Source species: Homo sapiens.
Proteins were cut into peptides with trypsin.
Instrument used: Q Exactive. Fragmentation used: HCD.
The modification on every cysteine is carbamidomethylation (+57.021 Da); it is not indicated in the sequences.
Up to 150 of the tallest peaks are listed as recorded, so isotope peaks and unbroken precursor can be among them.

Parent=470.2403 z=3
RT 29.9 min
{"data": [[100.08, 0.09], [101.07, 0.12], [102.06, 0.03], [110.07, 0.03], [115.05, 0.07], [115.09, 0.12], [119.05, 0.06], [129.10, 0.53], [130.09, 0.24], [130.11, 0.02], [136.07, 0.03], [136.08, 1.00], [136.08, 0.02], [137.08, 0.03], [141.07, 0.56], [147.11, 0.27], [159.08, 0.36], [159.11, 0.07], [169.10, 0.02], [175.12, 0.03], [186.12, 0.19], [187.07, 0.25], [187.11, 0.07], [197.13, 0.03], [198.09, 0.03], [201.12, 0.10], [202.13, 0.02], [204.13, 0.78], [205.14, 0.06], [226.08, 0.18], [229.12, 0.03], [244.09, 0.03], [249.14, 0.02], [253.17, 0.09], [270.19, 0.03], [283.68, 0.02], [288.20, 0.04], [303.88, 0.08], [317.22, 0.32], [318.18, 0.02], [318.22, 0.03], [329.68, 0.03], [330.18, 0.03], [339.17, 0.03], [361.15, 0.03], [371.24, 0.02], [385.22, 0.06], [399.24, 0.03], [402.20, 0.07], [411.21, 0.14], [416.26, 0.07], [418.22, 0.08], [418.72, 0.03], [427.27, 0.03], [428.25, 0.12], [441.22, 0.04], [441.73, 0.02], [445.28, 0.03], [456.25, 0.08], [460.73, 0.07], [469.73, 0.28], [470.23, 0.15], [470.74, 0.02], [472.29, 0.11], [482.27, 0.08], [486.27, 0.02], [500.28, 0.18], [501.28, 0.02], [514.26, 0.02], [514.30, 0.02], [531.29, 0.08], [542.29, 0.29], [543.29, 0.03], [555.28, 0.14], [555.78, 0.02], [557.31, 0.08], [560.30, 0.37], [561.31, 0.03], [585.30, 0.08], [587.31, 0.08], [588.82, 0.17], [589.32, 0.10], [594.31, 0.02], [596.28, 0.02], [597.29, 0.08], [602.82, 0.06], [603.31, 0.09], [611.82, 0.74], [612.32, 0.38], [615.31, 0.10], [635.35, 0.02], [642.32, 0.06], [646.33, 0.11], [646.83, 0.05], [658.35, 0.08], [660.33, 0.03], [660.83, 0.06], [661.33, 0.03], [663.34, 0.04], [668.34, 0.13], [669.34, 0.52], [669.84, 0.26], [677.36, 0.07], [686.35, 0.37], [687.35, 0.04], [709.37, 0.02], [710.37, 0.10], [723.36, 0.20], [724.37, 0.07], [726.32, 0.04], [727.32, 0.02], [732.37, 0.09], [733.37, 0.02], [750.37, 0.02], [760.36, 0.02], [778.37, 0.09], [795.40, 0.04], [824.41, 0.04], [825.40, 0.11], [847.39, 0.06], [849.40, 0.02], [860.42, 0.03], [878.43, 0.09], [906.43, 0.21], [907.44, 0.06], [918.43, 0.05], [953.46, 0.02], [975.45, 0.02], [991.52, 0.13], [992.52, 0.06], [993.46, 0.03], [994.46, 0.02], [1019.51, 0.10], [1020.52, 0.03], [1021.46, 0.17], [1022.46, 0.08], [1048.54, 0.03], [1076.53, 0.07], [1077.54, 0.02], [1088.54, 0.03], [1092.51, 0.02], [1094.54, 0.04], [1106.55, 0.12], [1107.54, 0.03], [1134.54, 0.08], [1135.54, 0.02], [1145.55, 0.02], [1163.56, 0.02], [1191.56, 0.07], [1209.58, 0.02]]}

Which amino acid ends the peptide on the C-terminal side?
K = lysine.

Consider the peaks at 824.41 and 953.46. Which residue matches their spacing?
Observed difference: 129.05. Matching residue: glutamate (E). Residue mass: 129.04.

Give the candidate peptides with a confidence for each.
* ADLRETYS[Formyl]QLGK, 0.90

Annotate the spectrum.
{"101.07": "Q immonium", "102.06": "E immonium", "129.10": "y1-H2O", "130.09": "y1-NH3", "130.11": "y1-H2O M+1", "136.08": "Y immonium", "137.08": "Y immonium M+1", "147.11": "y1", "159.08": "a2", "159.11": "y3++", "186.12": "y2-H2O", "187.07": "b2", "187.11": "y2-NH3", "201.12": "internal DL-CO", "202.13": "internal DL-CO M+1", "204.13": "y2", "205.14": "y2 M+1", "226.08": "internal S[Formyl]Q-H2O", "229.12": "internal DL", "244.09": "internal S[Formyl]Q", "270.19": "internal LR", "317.22": "y3", "318.22": "y3 M+1", "385.22": "internal DLR", "399.24": "internal LRE", "427.27": "y4-H2O", "428.25": "y4-NH3", "445.28": "y4", "456.25": "b4", "500.28": "internal LRET", "501.28": "internal LRET M+1", "514.26": "internal DLRE", "542.29": "y5-H2O", "543.29": "y5-H2O M+1", "555.28": "y9++", "555.78": "y9++ M+1", "557.31": "a5", "560.30": "y5", "561.31": "y5 M+1", "585.30": "b5", "602.82": "y10-H2O++", "603.31": "y10-NH3++", "611.82": "y10++", "612.32": "y10++ M+1", "658.35": "a6", "660.33": "y11-H2O++", "660.83": "y11-H2O++ M+1", "661.33": "y11-H2O++ M+2", "668.34": "b6-H2O", "669.34": "y11++", "669.84": "y11++ M+1", "686.35": "b6", "687.35": "b6 M+1", "723.36": "y6", "724.37": "y6 M+1", "824.41": "y7", "849.40": "b7", "953.46": "y8"}

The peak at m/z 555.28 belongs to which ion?
m/z 555.28 = y9++; the last 9 residues (RETYSQLGK), charge 2+.

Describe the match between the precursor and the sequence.
From the calculated m/z, 470.2404, an error of -0.2 ppm follows.